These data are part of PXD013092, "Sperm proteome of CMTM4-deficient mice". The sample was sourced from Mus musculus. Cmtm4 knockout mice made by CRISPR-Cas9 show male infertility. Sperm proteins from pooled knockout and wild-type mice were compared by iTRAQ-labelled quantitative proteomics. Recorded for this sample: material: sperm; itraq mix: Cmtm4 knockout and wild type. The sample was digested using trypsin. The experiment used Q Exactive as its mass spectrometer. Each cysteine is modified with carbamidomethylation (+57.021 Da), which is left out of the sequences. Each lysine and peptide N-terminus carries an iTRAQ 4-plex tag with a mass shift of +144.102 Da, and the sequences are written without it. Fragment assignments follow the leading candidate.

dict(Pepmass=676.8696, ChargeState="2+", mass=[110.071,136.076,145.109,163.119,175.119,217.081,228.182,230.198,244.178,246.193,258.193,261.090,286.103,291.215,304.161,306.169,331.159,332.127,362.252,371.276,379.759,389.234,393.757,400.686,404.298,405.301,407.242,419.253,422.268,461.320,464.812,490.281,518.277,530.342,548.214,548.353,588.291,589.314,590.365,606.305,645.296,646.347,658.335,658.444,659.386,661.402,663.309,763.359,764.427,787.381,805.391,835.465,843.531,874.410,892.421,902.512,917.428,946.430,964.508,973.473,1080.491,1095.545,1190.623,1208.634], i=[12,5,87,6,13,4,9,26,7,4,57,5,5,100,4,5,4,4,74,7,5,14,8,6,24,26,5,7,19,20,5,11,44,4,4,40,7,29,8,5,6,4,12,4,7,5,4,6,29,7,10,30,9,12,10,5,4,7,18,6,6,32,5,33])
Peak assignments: 291.22 (y1 +K), 362.25 (y2 +A), 461.32 (y3 +V), 548.35 (y4 +S), 764.43 (y6 +SE), 835.47 (y7 +A), 964.51 (y8 +E), 1095.55 (y9 +M), 258.19 (b1 +L), 389.23 (b2 +M), 518.28 (b3 +E), 589.31 (b4 +A), 805.39 (b6 +SE), 892.42 (b7 +S), 530.34 (y4-H2O), 659.39 (y5-H2O), 658.34 (b5-H2O), 787.38 (b6-H2O), 874.41 (b7-H2O), 973.47 (b8-H2O), 230.20 (a1), 490.28 (a3), 217.08 (SE internal), 261.09 (ME internal), 332.13 (MEA internal), 145.11 (intact tag)
Rank 1: LMEASESVAK
Certainty: 0.99
Alternatives: none
PTMs: only the fixed ones; Chemical formula: C52[13C]6H101N13[15N]2O19S; Precursor mass error: -1.1 ppm; Explained intensity: 69%; Bonds covered: 8 of 9; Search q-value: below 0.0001; From protein: Dynein axonemal heavy chain 8 (Dnah8, Q91XQ0); Species: Mus musculus; Order taken from the database: S5-E6